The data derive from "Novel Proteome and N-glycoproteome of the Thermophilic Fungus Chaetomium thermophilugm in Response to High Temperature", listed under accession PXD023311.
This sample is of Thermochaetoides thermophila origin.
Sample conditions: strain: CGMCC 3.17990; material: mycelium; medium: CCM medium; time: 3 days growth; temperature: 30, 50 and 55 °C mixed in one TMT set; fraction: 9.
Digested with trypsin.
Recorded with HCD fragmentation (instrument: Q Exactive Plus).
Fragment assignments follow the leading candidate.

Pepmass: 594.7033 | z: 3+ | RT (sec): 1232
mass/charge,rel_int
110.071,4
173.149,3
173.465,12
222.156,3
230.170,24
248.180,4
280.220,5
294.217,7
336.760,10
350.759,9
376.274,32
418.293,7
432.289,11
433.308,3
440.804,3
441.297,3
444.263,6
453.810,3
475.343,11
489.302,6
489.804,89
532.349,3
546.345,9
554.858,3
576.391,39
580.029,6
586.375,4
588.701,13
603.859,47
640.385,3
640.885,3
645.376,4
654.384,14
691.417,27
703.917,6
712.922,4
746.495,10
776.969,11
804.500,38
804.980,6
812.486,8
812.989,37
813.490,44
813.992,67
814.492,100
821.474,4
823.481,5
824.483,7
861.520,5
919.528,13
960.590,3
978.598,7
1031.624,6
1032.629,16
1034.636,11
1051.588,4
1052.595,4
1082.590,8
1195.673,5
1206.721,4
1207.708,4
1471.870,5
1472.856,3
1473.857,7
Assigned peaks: tag ion (230.170), b1++ (294.217), b2++ (350.759), y1+ (376.274), b3++ (432.289), y2+ (475.343), b4++ (489.804), b5++ (546.345), y3+ (576.391), prec-H2O+++ (588.701), b6++ (603.859), b7-H2O++ (645.376), b7++ (654.384), y4+ (691.417), b8++ (703.917), y5+ (804.500), y6+ (919.528), b4-H2O+ (960.590), b4+ (978.598), y7+ (1082.590), y8+ (1195.673)
Putative IDs: {"[TMT6plex]-K[TMT6plex]LYDIDTVK[TMT6plex]": "very high"}
Modified residues: a TMT 6/10/11-plex tag on the N-terminus, a TMT 6/10/11-plex tag on K1 and a TMT 6/10/11-plex tag on K9
Intensity explained: 47%
Bonds covered: 8 of 8
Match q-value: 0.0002
From protein: 60S ribosomal protein L25-like protein (CTHT_0023650, G0S507)
Location: 114-122
Organism: Chaetomium thermophilum
Residues whose order the peaks leave open: none